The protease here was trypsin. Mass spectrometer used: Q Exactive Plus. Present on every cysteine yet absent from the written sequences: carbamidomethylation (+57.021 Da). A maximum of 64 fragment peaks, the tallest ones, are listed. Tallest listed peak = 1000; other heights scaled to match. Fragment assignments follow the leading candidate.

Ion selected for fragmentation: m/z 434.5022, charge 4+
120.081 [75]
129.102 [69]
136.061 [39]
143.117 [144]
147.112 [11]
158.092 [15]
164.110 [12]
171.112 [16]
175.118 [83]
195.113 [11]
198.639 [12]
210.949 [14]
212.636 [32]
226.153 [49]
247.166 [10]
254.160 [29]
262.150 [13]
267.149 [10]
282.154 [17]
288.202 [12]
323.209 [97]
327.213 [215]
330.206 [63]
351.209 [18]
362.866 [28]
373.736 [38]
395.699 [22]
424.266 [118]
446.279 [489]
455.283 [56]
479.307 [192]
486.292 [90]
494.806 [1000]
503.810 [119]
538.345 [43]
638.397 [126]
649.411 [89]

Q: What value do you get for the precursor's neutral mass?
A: 1733.980 Da, obtained as 4 × (m/z − 1.00728).

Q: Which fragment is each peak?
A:
| m/z | ion |
|---|---|
| 143.117 | a2 |
| 158.092 | y1-NH3 |
| 164.110 | b3++ |
| 171.112 | b2 |
| 175.118 | y1 |
| 195.113 | PP internal |
| 212.636 | b4++ |
| 226.153 | PK internal |
| 254.160 | RP internal |
| 288.202 | y2 |
| 323.209 | PPK internal |
| 327.213 | b3 |
| 362.866 | y9+++ |
| 373.736 | b7++ |
| 424.266 | b4 |
| 446.279 | y8-H3PO4++ |
| 479.307 | RPPK internal |
| 494.806 | y9-H3PO4++ |
| 638.397 | y6-H3PO4 |
| 649.411 | b6 |

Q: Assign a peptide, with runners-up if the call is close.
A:
  GLRPPKPPRPAS[Phospho]LLR | 0.99

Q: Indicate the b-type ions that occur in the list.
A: b2, b3, b4, b6 and b7.

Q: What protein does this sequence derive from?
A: DnaJ homolog subfamily B member 6 (DNAJB6, O75190), residues 256 to 270.

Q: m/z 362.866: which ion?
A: The ion at m/z 362.866 is y9+++, corresponding to the last 9 residues (PPRPASLLR), charge 3+.